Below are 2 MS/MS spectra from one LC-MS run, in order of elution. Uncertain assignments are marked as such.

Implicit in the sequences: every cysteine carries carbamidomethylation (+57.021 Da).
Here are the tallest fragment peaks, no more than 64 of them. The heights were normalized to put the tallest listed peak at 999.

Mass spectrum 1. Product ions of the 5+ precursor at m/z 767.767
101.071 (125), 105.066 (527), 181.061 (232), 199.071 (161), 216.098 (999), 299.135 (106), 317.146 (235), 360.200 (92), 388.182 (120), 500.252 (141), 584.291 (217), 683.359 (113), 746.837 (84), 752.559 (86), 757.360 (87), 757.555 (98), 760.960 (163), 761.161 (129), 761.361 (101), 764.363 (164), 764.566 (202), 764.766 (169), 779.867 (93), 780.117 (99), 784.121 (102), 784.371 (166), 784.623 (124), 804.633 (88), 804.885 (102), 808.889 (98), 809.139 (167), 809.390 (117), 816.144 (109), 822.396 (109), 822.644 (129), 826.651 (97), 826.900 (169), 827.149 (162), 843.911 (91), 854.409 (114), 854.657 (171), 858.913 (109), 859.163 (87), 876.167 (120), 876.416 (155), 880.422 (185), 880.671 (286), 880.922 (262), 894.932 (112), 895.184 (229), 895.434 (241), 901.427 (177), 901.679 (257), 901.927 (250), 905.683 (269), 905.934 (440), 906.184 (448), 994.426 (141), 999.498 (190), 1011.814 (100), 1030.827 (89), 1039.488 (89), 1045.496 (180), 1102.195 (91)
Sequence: SQTSQAVTGGHTQIQ[Deamidated]AGSHTETVEQDRSQTVSHGGAR (15%); or SQTSQ[Deamidated]AVTGGHTQIQAGSHTETVEQDRSQTVSHGGAR (15%); or SQTSQAVTGGHTQ[Deamidated]IQAGSHTETVEQDRSQTVSHGGAR (15%); or SQTSQAVTGGHTQIQAGSHTETVEQDRSQTVSHGGAR as its M+1 isotope (10%)
Interpreted peaks (top candidate): Imm-Q at 101.071, b2-NH3 at 199.071, b2 at 216.098, b3-H2O at 299.135, b3 at 317.146, y4 at 360.200, TSQA internal at 388.182, y10 2+ at 500.252, y6 at 584.291, y7 at 683.359, y14 2+ at 764.363, y9-NH3 at 895.434, y10 at 999.498, y19-NH3 2+ at 1039.488

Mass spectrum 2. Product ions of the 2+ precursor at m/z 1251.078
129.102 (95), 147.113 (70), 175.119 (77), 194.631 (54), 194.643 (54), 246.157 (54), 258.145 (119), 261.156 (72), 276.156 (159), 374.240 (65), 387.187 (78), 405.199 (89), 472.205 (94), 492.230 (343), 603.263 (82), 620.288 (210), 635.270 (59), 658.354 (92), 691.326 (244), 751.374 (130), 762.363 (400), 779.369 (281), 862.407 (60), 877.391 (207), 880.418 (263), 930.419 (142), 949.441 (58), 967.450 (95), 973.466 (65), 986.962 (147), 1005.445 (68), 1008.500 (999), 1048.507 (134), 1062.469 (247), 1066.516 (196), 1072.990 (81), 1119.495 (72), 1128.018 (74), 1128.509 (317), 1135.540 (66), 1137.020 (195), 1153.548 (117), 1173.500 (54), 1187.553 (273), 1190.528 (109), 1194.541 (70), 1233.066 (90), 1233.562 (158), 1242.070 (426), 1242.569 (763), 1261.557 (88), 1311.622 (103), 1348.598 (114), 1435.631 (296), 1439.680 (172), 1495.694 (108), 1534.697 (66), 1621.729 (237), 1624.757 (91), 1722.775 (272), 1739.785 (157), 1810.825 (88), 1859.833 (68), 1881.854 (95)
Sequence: LDQGN[Deamidated]LHTSVSSAQGQDAAQSEEK (90%); or LDQ[Deamidated]GNLHTSVSSAQGQDAAQSEEK (5%)
These differ only in where the modification sits.
Protein match: Cornulin (CRNN, Q9UBG3); Organism: Homo sapiens
Interpreted peaks (top candidate): y1-H2O at 129.102, y1 at 147.113, y2-H2O at 258.145, y2 at 276.156, y3-H2O at 387.187, y3 at 405.199, y4 at 492.230, y5-NH3 at 603.263, y5 at 620.288, y6 at 691.326, a7 at 751.374, y7 at 762.363, b7 at 779.369, b8-H2O at 862.407, y8 at 877.391, b8 at 880.418, y18 2+ at 930.419, b9-H2O at 949.441, b9 at 967.450, y19 2+ at 986.962, y9 at 1005.445, b10-H2O at 1048.507, y10 at 1062.469, b10 at 1066.516, y21 2+ at 1072.990, y22-H2O 2+ at 1128.018, y22-NH3 2+ at 1128.509, b11-H2O at 1135.540, y22 2+ at 1137.020, b11 at 1153.548, y11-NH3 at 1173.500, y11 at 1190.528, y23 2+ at 1194.541, parent-H2O 2+ at 1242.070, parent-NH3 2+ at 1242.569, y12 at 1261.557, b13 at 1311.622, y13 at 1348.598, y14 at 1435.631, b14 at 1439.680, y15 at 1534.697, y16 at 1621.729, b16 at 1624.757, y17 at 1722.775, b17 at 1739.785, b18 at 1810.825, y18 at 1859.833, b19 at 1881.854

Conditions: The analysed material came from Homo sapiens. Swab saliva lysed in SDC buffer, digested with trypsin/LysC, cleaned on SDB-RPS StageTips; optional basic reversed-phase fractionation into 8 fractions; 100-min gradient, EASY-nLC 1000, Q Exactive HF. Sample details: material: saliva; clinical group: healthy; fraction: 5. Protein cleavage by trypsin. The experiment used HCD for fragmentation.